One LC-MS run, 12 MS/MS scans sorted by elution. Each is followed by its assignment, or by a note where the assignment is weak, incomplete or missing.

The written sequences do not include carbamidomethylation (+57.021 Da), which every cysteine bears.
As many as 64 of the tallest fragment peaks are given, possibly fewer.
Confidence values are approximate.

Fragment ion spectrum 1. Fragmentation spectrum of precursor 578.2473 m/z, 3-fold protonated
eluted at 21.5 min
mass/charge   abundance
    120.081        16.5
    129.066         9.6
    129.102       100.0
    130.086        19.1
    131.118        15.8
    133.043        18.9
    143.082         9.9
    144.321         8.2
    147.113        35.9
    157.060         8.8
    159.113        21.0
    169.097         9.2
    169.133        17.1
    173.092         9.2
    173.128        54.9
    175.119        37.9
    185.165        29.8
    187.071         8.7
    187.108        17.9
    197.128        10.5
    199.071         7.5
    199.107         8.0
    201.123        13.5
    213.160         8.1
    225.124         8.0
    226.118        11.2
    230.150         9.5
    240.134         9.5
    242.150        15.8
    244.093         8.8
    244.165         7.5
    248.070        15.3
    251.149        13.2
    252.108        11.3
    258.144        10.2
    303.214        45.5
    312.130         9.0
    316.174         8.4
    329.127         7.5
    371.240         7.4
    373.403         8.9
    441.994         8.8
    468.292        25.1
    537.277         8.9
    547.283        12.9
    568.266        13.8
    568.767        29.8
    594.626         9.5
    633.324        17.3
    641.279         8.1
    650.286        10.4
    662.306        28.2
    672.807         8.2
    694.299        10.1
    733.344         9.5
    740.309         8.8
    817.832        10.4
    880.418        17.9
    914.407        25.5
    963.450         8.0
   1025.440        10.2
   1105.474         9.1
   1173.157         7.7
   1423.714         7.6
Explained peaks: 120.081 = imm. F | 133.043 = imm. C(cam) | 159.113 = a2 | 169.097 = b2-H2O | 175.119 = y1 | 187.108 = b2 | 303.214 = y2 | 329.127 = b3-H2O | 547.283 = y4 | 641.279 = y11-H2O++ | 650.286 = y11++ | 662.306 = y5 | 733.344 = y6 | 880.418 = y7 | 963.450 = y8-CH4SO
Interpretation: VSCSGSQM(+15.99)FADEDKR 99%

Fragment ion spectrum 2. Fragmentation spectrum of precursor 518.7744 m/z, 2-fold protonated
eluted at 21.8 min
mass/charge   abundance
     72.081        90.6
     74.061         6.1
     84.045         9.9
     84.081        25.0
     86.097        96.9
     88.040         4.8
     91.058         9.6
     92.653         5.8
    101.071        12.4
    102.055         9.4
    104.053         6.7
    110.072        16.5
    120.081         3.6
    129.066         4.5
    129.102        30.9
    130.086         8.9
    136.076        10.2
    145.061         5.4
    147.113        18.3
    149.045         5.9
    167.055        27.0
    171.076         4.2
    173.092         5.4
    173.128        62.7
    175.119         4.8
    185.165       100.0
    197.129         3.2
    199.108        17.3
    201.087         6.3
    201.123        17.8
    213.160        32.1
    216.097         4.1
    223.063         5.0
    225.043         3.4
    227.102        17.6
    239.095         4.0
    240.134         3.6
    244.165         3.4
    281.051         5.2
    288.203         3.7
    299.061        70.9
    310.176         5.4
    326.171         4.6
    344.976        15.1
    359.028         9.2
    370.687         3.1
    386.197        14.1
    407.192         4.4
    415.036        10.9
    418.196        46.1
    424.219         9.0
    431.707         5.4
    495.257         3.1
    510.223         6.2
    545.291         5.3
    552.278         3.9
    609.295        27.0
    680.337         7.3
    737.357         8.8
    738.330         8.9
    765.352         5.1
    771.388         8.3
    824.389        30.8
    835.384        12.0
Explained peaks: 72.081 = imm. V | 84.081 = imm. K-NH3 | 86.097 = imm. L/I | 101.071 = internal-GA-CO | 129.066 = internal-GA | 129.102 = y1-H2O | 130.086 = y1-NH3 | 136.076 = imm. Y | 145.061 = internal-SG | 147.113 = y1 | 173.128 = internal-LS-CO | 185.165 = a2 | 201.123 = internal-LS | 213.160 = b2 | 216.097 = internal-SGA | 310.176 = y2 | 407.192 = y3-NH3 | 424.219 = y3 | 495.257 = y4 | 552.278 = y5 | 609.295 = y6 | 680.337 = y7 | 737.357 = y8 | 824.389 = y9
Interpretation: VLSGAGGANYK 99%

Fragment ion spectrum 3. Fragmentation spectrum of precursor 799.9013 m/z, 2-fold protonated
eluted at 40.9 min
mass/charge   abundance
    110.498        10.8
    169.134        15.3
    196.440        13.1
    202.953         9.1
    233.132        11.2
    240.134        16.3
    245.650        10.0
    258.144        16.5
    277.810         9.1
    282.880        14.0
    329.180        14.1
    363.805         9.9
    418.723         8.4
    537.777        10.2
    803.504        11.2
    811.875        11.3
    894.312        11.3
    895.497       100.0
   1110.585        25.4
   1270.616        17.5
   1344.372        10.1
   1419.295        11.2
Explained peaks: 240.134 = b3-H2O | 258.144 = b3 | 329.180 = b4 | 895.497 = y8 | 1110.585 = y10 | 1270.616 = y11
Interpretation: GTVACSQPPLVENAR 90%

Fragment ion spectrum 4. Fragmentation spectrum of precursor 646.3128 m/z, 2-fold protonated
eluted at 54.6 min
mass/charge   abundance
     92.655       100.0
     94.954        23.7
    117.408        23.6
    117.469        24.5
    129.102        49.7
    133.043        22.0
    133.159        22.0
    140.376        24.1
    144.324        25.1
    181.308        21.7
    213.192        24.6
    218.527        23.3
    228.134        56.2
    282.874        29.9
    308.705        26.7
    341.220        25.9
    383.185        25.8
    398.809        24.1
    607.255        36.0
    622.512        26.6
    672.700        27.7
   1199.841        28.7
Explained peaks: 129.102 = a2 | 228.134 = b3 | 341.220 = b4 | 607.255 = y5
Interpretation: GVAINMVTEDDK 90%

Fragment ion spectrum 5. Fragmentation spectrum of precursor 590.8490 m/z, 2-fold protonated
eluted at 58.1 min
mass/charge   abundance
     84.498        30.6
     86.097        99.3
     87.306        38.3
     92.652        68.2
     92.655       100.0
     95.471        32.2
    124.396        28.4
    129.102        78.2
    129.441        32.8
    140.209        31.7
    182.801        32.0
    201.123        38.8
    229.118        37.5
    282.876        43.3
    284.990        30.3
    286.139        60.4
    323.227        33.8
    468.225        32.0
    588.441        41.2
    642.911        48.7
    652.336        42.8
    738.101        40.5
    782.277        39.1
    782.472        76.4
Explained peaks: 86.097 = imm. L/I | 129.102 = y1-H2O | 201.123 = a2 | 229.118 = b2 | 286.139 = b3 | 782.472 = y7
Interpretation: DIGLPLEAKPK 90%

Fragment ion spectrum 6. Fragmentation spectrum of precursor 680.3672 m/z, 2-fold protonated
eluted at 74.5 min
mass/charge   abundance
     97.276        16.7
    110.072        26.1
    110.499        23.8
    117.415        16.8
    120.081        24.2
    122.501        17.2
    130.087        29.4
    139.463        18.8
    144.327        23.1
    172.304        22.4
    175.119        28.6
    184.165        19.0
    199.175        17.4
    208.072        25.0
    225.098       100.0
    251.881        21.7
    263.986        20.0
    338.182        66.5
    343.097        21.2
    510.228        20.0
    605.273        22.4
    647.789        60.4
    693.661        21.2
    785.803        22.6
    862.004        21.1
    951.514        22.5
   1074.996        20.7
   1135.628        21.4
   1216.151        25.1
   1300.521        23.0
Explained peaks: 110.072 = imm. H | 120.081 = imm. F | 130.087 = y1-NH3 | 225.098 = b2 | 338.182 = b3 | 951.514 = y8 | 1135.628 = y10
Interpretation: SHLATQFTDLVK 90%

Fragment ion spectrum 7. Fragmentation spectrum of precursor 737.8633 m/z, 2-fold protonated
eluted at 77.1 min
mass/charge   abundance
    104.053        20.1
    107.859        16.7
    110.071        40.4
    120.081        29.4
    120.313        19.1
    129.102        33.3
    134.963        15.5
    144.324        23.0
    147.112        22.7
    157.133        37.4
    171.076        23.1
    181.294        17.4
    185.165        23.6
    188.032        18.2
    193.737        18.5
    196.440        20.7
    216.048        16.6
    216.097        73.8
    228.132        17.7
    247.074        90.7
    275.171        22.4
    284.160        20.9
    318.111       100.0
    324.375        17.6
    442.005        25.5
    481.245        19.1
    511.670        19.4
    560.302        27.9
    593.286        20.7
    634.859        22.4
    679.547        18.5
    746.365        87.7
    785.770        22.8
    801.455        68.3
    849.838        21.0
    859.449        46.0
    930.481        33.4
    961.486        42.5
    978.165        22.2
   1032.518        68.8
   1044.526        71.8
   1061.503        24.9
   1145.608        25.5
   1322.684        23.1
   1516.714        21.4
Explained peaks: 104.053 = imm. M | 129.102 = y1-H2O | 147.112 = y1 | 247.074 = b2 | 275.171 = y2 | 318.111 = b3 | 560.302 = y5 | 746.365 = y7 | 859.449 = y8 | 930.481 = y9 | 1044.526 = y10
Interpretation: MDAINALGEGDLQK 99%
Further peaks fit a co-eluting peptide: SGALLACGIVNSGVR, charge 2, m/z 737.39; its peaks: 216.097 = b3 | 801.455 = y8 | 961.486 = y9 | 1032.518 = y10 | 1145.608 = y11

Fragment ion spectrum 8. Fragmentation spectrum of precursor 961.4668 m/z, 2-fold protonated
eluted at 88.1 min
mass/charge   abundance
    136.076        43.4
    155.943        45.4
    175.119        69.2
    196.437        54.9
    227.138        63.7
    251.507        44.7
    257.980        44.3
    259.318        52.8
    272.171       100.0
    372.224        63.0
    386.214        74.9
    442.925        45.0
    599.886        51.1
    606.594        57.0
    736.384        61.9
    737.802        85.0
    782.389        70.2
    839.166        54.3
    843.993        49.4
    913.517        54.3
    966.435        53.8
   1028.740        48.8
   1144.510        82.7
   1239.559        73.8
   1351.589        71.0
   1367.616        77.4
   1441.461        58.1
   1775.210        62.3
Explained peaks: 175.119 = y1 | 227.138 = b2 | 272.171 = y2 | 386.214 = y3 | 736.384 = y6 | 966.435 = y8 | 1239.559 = y10 | 1367.616 = y11
Interpretation: (+42.01)-ALSQIQCLDDNHVNPR 99%

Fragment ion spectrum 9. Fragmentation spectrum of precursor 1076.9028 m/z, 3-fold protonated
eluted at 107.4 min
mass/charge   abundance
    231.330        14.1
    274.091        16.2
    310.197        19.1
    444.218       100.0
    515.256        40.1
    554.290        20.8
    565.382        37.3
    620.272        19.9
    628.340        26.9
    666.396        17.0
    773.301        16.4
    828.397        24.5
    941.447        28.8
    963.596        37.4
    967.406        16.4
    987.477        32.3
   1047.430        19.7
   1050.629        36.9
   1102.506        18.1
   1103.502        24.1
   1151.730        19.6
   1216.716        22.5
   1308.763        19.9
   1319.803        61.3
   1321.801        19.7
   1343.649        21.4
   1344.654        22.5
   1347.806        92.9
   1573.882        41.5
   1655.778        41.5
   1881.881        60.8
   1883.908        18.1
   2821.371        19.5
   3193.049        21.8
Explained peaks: 444.218 = y4 | 515.256 = y5 | 554.290 = internal-PSQQL | 565.382 = b5 | 628.340 = y6 | 828.397 = y15++ | 941.447 = y17++ | 963.596 = b9 | 987.477 = y9 | 1050.629 = b10 | 1102.506 = y10 | 1103.502 = y10 isotope | 1216.716 = b12-H2O | 1319.803 = a13 | 1343.649 = y12 | 1344.654 = y12 isotope | 1347.806 = b13 | 1573.882 = b15 | 1655.778 = y15 | 1881.881 = y17
Interpretation: IRPVVPSTLSPSIPEPSQQLDTEELAPGDR 90%

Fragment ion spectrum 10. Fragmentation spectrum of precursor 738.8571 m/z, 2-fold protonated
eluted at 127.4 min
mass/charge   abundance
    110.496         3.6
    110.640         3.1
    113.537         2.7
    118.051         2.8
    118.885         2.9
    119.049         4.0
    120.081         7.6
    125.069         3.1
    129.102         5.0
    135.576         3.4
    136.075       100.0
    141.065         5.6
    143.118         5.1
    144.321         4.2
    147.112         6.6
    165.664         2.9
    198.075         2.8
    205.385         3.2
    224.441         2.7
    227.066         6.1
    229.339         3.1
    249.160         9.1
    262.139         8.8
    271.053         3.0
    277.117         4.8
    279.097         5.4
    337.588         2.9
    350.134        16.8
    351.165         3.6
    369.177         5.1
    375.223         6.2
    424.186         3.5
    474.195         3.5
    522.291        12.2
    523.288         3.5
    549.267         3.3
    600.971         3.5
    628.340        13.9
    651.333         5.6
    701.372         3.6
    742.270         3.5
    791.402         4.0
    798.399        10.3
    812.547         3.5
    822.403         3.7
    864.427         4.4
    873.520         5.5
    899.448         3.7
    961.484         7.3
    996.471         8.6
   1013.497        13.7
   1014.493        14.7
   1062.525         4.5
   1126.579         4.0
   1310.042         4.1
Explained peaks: 120.081 = imm. F | 129.102 = y1-H2O | 136.075 = imm. Y | 147.112 = y1 | 227.066 = b2-H2O | 701.372 = y5 | 864.427 = y6 | 961.484 = y7 | 1062.525 = y8
Interpretation: EDGITPYMLFYK 90%

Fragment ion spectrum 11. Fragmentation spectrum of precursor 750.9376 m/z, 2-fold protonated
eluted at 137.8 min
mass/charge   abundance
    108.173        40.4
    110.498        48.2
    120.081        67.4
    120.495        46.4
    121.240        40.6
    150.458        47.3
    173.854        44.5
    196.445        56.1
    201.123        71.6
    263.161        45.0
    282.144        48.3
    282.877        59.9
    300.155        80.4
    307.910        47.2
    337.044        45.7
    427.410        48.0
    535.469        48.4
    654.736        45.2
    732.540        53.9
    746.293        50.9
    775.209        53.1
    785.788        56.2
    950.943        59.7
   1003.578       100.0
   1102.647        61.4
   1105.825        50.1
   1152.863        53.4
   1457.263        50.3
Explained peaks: 120.081 = imm. F | 201.123 = a2 | 282.144 = b3-H2O | 300.155 = b3 | 1003.578 = y9 | 1102.647 = y10
Interpretation: EVAVVPDLFLTAVK 60% / something else 40%

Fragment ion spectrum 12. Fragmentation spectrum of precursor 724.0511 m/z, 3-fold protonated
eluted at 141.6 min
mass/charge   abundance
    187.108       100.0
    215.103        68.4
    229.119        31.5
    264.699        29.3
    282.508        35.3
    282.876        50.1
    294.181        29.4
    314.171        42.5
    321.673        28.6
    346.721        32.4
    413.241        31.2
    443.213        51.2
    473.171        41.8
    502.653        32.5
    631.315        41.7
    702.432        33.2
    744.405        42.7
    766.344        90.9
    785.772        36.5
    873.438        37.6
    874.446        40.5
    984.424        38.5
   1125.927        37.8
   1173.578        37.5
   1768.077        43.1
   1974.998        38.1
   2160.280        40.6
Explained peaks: 187.108 = a2 | 215.103 = b2 | 314.171 = b3 | 443.213 = b4 | 631.315 = y5 | 744.405 = y6 | 873.438 = y7 | 874.446 = y7 isotope | 1173.578 = y10
Interpretation: DVVELLLSQSNVELNQQNK 90%

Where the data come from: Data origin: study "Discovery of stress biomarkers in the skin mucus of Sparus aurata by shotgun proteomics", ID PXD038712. This one is from Sparus aurata. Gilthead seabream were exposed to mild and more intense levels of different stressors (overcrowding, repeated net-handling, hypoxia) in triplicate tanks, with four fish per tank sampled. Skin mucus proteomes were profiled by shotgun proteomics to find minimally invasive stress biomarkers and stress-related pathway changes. Conditions of this sample: material: skin mucus; treatment: hypoxia. The proteins were cleaved with trypsin. Mass spectrometer: Q Exactive.